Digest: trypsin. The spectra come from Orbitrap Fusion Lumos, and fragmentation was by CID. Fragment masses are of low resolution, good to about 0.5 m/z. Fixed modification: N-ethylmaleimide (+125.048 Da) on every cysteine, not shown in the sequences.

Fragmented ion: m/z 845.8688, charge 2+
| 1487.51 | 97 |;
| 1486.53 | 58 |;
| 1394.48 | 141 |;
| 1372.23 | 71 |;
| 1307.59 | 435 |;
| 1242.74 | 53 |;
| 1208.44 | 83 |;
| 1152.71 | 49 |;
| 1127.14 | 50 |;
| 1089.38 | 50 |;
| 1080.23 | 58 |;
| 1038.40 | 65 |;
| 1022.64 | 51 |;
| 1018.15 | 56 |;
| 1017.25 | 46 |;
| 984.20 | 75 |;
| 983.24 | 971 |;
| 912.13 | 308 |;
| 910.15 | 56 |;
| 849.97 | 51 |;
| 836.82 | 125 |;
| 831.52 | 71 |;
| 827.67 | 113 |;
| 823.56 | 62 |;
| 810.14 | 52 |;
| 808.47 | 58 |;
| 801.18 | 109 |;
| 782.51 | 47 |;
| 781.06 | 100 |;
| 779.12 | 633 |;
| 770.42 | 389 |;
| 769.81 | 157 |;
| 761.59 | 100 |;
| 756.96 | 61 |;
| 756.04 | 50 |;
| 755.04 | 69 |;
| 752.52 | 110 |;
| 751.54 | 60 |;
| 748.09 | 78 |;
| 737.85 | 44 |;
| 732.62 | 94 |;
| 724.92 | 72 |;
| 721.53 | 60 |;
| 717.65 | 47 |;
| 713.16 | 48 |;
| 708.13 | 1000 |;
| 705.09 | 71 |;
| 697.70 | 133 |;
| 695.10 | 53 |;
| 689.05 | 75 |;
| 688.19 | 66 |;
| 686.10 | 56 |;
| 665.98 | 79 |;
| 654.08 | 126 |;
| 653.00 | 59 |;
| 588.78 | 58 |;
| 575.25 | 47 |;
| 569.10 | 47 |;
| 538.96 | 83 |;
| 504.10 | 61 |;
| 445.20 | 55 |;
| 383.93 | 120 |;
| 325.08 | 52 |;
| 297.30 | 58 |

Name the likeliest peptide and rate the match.
HNGMVNQMAPQVSYD - 99%

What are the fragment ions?
383.93: y(3), 538.96: b(5), 653.00: b(6), 654.08: b(12)^2, 697.70: b(13)^2, 708.13: y(6), 779.12: y(7), 781.06: b(7), 836.82: prec-H2O^2, 910.15: y(8), 912.13: b(8), 983.24: b(9), 984.20: b(9) iso1, 1038.40: y(9), 1080.23: b(10), 1208.44: b(11), 1307.59: b(12), 1394.48: b(13)

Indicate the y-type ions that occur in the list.
y3, y6, y7, y8 and y9.

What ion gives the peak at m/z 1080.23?
The ion b(10) accounts for m/z 1080.23: the first 10 residues (HNGMVNQMAP), charge 1+.

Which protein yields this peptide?
Sucrase-isomaltase, intestinal (Mgam, A0A571BF69), residues 2680 to 2694.